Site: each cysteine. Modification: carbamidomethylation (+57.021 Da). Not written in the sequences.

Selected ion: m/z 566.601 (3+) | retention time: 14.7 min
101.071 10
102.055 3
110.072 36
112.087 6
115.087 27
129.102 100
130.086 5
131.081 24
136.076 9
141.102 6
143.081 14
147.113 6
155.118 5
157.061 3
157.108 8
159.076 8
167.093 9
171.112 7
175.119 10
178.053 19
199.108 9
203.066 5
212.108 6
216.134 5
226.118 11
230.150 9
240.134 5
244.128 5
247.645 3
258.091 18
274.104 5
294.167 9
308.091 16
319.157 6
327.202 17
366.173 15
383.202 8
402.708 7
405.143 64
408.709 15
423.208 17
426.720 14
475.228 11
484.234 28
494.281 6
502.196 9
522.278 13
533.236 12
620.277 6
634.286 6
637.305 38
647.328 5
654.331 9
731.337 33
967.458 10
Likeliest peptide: RHEVDKSDPTKPCE
Conf.: high, 99%
Mods: only the fixed ones
Formula: C69H112N22O26S
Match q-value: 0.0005
From protein: Uncharacterized protein (BOX15_Mlig017599g1, A0A267EEH9)
Species: Macrostomum lignano
Order taken from the database: R1-H2, C13-E14
Fragment ions: 102.055 immonium E, 110.072 immonium H, 112.087 immonium R-NH3, 171.112 PT-CO internal, 199.108 PT internal, 203.066 SD internal, 212.108 b3^2, 216.134 KS internal, 230.150 TK internal, 244.128 DK internal, 258.091 PC internal, 294.167 b2, 308.091 y2, 319.157 b5^2, 327.202 PTK internal, 366.173 y6^2, 383.202 b6^2, 405.143 y3, 423.208 b3, 426.720 b7^2, 475.228 b8-H2O^2, 484.234 b8^2, 494.281 a4, 522.278 b4, 533.236 y4, 620.277 b5-NH3, 634.286 y5, 637.305 b5, 647.328 b11^2, 731.337 y6, 967.458 b8

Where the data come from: Biological source: Macrostomum lignano. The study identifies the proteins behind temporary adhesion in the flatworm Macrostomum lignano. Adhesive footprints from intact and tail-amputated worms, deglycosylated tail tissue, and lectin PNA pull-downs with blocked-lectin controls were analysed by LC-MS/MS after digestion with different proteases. Protease used: trypsin. Precursors were fragmented using HCD; instrument: Q Exactive.